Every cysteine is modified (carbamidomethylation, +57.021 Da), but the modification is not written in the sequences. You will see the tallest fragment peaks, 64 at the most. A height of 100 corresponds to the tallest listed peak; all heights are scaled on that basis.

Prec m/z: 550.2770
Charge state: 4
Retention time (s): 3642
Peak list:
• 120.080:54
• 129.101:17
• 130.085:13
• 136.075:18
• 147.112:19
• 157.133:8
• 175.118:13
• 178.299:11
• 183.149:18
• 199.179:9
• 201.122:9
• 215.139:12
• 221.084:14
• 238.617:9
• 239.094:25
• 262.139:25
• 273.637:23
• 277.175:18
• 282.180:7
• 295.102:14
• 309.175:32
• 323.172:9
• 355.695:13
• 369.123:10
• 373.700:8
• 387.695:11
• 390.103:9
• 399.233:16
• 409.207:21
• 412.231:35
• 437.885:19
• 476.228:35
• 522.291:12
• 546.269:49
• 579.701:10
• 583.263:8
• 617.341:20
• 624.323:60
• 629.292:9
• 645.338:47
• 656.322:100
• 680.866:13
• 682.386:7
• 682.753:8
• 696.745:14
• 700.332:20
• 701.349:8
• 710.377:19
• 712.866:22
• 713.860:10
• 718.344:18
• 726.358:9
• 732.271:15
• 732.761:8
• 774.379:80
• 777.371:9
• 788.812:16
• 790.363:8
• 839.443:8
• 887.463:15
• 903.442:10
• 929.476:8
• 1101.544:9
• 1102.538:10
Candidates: {"IREM[+15.9949]VELPM[+15.9949]RYPELFDK": 0.99}
Modified residues: oxidation on M4 and oxidation on M9; Molecular formula: C98H156N24O29S2; Theoretical neutral mass: 2197.0911 Da; Share of listed intensity explained: 56%; Cleavages seen: 9 of 16; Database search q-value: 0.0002; Observed mass: 2197.079 Da; Order not shown by the fragments: I1-E3, P8-E13
Peak assignments: 147.112 y1; 262.139 y2; 409.207 y3; 522.291 y4; 656.322 y10++; 437.885 y10+++; 712.866 y11++; 399.233 b3; 546.269 b4; 273.637 b4++; 645.338 b5; 323.172 b5++; 774.379 b6; 387.695 b6++; 887.463 b7; 129.101 y1-H2O; 130.085 y1-NH3; 624.323 y10-CH4SO++; 680.866 y11-CH4SO++; 710.377 b6-CH4SO; 617.341 a5; 120.080 immonium F; 136.075 immonium Y

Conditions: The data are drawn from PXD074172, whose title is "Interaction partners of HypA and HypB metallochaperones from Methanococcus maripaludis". The sample under study is from Methanococcus maripaludis. Sample details: material: Strep-Tactin affinity-purified protein complexes. Proteolysis: trypsin. MS used: Orbitrap Fusion Lumos.